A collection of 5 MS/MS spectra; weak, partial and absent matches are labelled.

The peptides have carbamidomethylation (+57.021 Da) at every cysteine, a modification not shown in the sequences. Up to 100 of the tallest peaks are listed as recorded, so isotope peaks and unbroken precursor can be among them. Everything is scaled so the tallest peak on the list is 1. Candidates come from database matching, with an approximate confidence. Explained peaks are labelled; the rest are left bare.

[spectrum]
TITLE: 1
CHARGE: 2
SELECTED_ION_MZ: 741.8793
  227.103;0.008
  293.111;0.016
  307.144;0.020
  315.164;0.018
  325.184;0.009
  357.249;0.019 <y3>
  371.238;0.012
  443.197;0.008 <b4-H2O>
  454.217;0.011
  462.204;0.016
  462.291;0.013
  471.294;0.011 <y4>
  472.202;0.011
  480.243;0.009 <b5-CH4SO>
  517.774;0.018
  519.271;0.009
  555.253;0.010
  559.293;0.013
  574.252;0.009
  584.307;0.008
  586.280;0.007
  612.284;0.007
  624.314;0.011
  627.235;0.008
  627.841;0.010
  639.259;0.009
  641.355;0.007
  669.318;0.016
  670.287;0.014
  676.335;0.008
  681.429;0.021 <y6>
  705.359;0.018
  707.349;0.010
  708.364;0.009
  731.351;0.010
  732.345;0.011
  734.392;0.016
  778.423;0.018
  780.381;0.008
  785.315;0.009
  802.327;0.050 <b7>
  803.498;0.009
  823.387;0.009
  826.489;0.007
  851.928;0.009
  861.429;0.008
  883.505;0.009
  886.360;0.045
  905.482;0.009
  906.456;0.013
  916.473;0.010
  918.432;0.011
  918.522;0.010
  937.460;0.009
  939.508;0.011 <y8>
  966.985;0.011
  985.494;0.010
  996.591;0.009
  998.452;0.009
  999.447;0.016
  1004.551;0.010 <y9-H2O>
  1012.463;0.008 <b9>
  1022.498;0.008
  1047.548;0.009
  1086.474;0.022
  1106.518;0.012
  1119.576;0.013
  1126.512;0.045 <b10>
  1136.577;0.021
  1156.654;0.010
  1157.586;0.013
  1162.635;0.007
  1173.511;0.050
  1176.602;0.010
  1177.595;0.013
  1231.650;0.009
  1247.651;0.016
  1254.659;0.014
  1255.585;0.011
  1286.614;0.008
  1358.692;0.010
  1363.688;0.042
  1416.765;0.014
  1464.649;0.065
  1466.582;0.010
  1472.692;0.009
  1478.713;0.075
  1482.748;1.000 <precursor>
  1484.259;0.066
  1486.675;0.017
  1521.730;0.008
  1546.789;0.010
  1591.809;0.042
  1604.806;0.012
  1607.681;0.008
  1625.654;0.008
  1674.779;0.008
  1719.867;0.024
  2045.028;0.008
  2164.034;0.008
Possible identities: {"M[+15.9949]EIAT[-18.0106]EEPLNPIK": "very low", "M[+15.9949]E[-18.0106]IATEEPLNPIK": "very low"}
Localization is not certain.

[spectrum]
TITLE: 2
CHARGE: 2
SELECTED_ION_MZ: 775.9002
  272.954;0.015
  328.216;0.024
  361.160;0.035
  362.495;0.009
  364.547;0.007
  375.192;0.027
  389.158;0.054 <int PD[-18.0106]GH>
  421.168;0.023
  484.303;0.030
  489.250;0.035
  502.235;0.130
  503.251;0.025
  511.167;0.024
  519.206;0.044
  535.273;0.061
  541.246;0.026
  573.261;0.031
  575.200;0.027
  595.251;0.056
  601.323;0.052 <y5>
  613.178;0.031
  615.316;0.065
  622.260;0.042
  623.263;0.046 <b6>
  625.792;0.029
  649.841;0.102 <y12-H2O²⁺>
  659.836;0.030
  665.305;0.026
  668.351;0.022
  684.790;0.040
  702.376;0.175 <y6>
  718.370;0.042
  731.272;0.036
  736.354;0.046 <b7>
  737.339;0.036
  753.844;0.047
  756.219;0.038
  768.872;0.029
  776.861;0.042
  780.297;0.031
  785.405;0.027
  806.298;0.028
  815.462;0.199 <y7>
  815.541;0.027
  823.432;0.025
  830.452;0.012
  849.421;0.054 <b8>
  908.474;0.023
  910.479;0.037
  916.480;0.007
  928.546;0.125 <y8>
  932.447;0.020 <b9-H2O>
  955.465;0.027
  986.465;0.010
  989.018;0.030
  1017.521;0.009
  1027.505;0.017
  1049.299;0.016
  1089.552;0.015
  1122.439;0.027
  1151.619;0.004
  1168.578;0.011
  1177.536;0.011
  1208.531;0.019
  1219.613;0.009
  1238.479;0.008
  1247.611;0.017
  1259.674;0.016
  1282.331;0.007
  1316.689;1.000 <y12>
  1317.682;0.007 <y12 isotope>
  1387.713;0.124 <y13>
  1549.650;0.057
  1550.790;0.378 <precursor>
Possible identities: {"YAPD[-18.0106]GHLITLSEPR": "very low"}

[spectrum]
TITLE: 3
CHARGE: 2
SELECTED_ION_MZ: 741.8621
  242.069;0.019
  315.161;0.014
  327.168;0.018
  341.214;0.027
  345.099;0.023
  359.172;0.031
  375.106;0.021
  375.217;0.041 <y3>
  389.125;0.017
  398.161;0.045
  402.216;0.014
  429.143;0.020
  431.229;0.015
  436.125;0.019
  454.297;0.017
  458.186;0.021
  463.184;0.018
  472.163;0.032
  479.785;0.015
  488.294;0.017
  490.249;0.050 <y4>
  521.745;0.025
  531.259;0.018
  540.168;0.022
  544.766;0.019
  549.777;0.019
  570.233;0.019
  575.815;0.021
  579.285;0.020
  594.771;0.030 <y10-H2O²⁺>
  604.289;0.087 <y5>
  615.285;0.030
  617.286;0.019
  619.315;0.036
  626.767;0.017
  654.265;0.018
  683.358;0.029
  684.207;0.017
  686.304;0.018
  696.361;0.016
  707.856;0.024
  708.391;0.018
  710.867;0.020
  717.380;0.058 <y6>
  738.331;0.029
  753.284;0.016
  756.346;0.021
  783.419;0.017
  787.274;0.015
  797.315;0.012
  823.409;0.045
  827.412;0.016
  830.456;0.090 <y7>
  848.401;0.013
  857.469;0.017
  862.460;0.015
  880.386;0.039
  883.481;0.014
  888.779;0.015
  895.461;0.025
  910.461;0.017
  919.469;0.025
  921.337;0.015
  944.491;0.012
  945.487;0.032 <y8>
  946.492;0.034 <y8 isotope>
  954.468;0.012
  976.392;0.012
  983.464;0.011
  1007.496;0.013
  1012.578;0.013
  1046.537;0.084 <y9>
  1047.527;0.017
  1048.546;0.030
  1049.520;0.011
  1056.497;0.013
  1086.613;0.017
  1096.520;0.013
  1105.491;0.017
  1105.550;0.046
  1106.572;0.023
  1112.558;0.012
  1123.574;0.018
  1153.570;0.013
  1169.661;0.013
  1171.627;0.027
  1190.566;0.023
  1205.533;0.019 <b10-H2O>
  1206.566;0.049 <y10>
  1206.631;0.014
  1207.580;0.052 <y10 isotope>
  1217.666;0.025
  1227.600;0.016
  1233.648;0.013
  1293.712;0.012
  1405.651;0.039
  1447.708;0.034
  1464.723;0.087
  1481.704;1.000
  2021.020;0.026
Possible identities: {"IYCTDLLNN[+0.9840]DLK": "high"}
Calculated mass: 1481.7072 Da; Mass error: +1.7 ppm; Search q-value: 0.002; From protein: Sperm acrosome membrane-associated protein 3 (Spaca3, Q9D9X8); Stretches of unproven order: I1-Y2, D10-K12

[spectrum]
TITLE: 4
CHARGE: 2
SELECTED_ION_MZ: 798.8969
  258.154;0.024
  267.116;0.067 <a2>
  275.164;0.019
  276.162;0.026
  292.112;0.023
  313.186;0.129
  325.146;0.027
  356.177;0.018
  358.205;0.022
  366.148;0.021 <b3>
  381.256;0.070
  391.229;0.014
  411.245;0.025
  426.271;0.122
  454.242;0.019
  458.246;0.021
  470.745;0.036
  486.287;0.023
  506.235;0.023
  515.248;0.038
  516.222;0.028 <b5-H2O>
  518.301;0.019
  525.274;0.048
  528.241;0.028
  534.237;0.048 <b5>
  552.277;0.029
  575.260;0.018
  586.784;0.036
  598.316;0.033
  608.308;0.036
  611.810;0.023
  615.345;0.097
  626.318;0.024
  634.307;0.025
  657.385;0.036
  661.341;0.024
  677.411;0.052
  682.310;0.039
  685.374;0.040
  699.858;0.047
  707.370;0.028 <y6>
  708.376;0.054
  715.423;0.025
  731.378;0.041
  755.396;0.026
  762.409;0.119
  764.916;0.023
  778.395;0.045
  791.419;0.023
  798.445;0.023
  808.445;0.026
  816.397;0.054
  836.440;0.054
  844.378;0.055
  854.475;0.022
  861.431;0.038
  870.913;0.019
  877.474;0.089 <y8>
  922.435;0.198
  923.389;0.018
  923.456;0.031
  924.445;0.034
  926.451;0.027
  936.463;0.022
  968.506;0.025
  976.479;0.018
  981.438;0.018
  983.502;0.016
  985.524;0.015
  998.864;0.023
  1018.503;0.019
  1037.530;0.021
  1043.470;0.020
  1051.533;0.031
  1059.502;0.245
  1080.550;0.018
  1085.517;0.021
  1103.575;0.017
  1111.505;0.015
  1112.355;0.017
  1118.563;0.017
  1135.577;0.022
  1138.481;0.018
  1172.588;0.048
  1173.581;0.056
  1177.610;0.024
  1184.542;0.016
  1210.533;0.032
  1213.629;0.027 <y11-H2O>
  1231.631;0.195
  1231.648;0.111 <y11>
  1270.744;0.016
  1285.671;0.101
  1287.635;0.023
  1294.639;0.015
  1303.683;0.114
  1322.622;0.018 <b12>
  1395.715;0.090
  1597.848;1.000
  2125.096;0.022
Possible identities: {"MYAPAWVAPEALQK + a sodium ion in place of a proton (+21.982 Da) (site open)": "low"}

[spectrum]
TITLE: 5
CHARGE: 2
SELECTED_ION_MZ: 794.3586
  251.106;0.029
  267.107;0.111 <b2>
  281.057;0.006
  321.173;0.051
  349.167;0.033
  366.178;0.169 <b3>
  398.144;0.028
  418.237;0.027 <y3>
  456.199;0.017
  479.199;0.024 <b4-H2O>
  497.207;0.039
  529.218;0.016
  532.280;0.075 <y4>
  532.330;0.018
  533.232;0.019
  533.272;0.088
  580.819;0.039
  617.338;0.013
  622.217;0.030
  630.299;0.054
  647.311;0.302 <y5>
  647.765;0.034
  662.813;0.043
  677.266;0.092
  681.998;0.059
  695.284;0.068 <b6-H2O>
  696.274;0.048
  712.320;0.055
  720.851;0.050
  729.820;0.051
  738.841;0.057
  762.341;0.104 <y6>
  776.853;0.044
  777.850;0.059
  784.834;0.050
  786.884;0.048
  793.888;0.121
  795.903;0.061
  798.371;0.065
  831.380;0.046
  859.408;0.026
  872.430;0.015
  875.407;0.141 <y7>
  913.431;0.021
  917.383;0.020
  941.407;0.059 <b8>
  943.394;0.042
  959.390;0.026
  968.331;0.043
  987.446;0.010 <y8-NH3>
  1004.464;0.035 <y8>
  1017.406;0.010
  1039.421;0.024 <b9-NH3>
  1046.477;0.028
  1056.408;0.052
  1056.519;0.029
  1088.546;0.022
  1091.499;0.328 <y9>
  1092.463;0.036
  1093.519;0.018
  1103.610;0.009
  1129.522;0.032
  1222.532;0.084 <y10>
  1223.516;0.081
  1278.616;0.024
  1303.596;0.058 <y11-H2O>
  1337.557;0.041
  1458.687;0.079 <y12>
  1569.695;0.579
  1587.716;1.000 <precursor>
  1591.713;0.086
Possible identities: {"EHVMSEIDN[+0.9840]NKDR": "low", "EHVMSEIDNN[+0.9840]KDR": "low"}
Localization is not certain.
From protein: Nucleobindin-2 (Nucb2, P81117)

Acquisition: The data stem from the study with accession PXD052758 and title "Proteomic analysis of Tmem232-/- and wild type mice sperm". Sample source (organism): Mus musculus. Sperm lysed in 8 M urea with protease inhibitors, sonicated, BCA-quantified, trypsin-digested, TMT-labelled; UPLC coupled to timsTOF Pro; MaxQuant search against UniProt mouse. Protease used: trypsin. Spectra were acquired on timsTOF Pro. The software merged each recognised isotope cluster into one peak at charge 1.